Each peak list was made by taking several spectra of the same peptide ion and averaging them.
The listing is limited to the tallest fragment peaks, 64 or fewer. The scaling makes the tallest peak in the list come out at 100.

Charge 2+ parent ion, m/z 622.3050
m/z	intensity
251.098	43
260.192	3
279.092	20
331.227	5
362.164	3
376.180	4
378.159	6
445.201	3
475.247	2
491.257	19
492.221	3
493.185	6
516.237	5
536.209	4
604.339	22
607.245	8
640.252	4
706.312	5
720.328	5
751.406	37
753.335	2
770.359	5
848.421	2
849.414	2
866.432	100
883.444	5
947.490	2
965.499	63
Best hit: DYVDFLC(cam)ALK (prob. 0.99)
PTMs: carbamidomethylation on C7; Calculated monoisotopic mass: 1242.5955 Da; Intensity explained: 91%; Cleavages seen: 7 of 9
Assignments:
y2: 260.192
y3: 331.227
y4: 491.257
y5: 604.339
y6: 751.406
y7: 866.432
y8: 965.499
b2: 279.092
b3: 378.159
b4: 493.185
b5: 640.252
b6: 753.335
y7-H2O: 848.421
y8-H2O: 947.490
a2: 251.098
int(VDF): 362.164
int(DFL): 376.180
int(VDFL): 475.247
int(FLC(cam)A): 492.221
int(DFLC(cam)): 536.209
y7-H2O isotope: 849.414

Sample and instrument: The sample material stems from Zea mays. Acquired with CID fragmentation.